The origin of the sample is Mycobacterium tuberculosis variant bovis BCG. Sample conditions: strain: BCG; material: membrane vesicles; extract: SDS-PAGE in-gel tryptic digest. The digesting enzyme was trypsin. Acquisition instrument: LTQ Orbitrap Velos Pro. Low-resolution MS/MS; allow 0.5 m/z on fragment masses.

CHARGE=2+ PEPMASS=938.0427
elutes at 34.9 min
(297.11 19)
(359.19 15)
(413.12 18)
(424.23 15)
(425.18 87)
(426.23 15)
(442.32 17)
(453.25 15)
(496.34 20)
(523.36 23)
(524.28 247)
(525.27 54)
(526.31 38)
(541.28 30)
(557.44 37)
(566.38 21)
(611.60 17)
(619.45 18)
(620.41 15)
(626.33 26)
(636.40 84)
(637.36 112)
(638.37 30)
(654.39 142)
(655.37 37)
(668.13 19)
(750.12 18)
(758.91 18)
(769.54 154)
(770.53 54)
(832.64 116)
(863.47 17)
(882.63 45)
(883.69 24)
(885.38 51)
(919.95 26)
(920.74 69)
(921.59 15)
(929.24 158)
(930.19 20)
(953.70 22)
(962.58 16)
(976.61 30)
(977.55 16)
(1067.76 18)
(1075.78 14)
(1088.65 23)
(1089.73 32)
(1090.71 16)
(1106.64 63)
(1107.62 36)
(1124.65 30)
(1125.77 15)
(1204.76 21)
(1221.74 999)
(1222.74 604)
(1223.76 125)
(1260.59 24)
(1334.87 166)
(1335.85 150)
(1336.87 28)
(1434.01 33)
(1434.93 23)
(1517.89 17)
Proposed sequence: QGGAQVLPGNALPDVVVIK
Confidence in the match: very high, 99%
Precursor error: +4.4 ppm | Bond coverage: 8 of 18 | Protein match: Phthiocerol dimycocerosate exporter MmpL7 (mmpL7, P9WJU7) | Protein positions: 420-438 | Neutral mass: 1874.071 Da
Assignments: b5-H2O (424.23) | b5-NH3 (425.18) | b5-NH3 isotope (426.23) | b6-H2O (523.36) | b6-NH3 (524.28) | b6-NH3 isotope (525.27) | b6 (541.28) | y5 (557.44) | a7 (626.33) | b7-H2O (636.40) | b7-NH3 (637.36) | b7-NH3 isotope (638.37) | b7 (654.39) | y7 (769.54) | y7 isotope (770.53) | y8 (882.63) | y8 isotope (883.69) | precursor-H2O^2 (929.24) | y9 (953.70) | b11-NH3 (976.61) | b11-NH3 isotope (977.55) | b12-H2O (1088.65) | b12-NH3 (1089.73) | b12-NH3 isotope (1090.71) | b12 (1106.64) | y11 (1124.65) | y11 isotope (1125.77) | y12-NH3 (1204.76) | y12 (1221.74) | y12 isotope (1222.74) | y13 (1334.87) | y13 isotope (1335.85) | y14 (1434.01) | y14 isotope (1434.93)